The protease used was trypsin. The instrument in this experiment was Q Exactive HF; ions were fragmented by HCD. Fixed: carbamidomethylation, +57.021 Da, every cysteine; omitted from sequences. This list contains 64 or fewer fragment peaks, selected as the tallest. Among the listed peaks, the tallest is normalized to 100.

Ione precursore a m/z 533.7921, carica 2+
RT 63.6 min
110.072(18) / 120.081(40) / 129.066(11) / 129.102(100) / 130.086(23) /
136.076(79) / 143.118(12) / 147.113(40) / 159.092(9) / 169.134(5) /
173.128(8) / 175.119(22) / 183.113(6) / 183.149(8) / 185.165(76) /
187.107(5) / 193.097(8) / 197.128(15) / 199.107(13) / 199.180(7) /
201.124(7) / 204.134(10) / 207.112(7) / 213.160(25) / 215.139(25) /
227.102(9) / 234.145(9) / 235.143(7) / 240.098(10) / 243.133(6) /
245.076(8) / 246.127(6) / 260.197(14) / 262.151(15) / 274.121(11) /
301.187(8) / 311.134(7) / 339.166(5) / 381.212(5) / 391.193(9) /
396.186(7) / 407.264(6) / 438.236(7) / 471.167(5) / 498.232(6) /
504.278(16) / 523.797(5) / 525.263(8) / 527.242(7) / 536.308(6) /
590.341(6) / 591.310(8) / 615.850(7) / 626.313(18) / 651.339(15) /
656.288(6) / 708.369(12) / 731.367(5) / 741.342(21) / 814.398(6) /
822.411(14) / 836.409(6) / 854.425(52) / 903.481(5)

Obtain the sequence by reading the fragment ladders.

Precursor record: m/z 533.7921 | charge 2+ | neutral mass 1065.570 Da.

The y ions, taken from the C-terminus, build up from water plus a proton (19.018):
y1 147.113: +128.095 = K
y2 234.145: +87.032 = S
y3 381.212: +147.067 = F
y4 438.236: +57.024 = G
y5 525.263: +87.027 = S
y6 626.313: +101.050 = T
y7 741.342: +115.029 = D
y8 854.425: +113.083 = L/I
The gap from the last y ion to the whole peptide (MH+) is 212.15, which corresponds to possibly L/I + V

These steps get as far as [212.15]LDTSGFSK, leaving the gaps open. Each L may be isoleucine.

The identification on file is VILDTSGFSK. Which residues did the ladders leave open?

The gap of 212.15 is VI, calculated 212.152.
Its calculated mass is 1065.571 Da, and the precursor gives 1065.570.

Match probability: 0.99
Matched peaks:
imm F 120.081
y1-H2O 129.102
y1-NH3 130.086
y1 147.113
a2 185.165
b2 213.160
y2 234.145
y3 381.212
y4 438.236
y5 525.263
y6 626.313
y7 741.342
y8-H2O 836.409
y8 854.425
Looks chimeric with: ELNGFLESR, 2+, precursor 532.77. Ions: y1 175.119, b2 243.133, y2 262.151, y3 391.193, y4 504.278, y6 708.369, y7 822.411